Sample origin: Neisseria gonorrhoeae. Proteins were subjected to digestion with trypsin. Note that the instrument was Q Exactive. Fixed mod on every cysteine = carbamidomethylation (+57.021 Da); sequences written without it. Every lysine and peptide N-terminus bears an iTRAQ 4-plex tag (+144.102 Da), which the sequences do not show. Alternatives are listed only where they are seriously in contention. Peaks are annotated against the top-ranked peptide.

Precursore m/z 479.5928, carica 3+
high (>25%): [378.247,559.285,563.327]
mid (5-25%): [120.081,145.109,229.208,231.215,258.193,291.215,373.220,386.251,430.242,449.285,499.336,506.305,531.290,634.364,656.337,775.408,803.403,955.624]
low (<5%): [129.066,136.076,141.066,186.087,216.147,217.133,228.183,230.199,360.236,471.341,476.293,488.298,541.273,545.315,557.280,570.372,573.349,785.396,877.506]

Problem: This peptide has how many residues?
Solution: The peptide is 12 residues long.

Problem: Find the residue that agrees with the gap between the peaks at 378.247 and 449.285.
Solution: Spacing 71.038 -> alanine (A), residue mass 71.037.

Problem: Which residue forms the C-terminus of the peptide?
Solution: It is lysine (K).

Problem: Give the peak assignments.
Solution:
Imm-F: 120.081
int(AG): 129.066
whole tag: 145.109
int(AGG): 186.087
a1: 230.199
b1: 258.193
y1: 291.215
y2-H2O: 360.236
b2: 373.220
y2: 378.247
b3: 430.242
y3: 449.285
y4-H2O: 488.298
y4: 506.305
a4: 531.290
b4-H2O: 541.273
y5-H2O: 545.315
b4: 559.285
y5: 563.327
y6: 634.364
b5: 656.337
a6: 775.408
b6-H2O: 785.396
b6: 803.403

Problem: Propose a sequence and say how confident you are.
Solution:
- IDGEPFAGGASK - confident, 99%

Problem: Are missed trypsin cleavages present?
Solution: No site was missed.

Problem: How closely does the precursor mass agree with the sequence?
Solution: Compared with the calculated m/z (479.5923), the error amounts to +1.0 ppm.

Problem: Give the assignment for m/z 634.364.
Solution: The peak at m/z 634.364 comes from y6, that is, the last 6 residues (AGGASK), charge 1+.

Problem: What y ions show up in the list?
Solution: y1, y2, y3, y4, y5 and y6.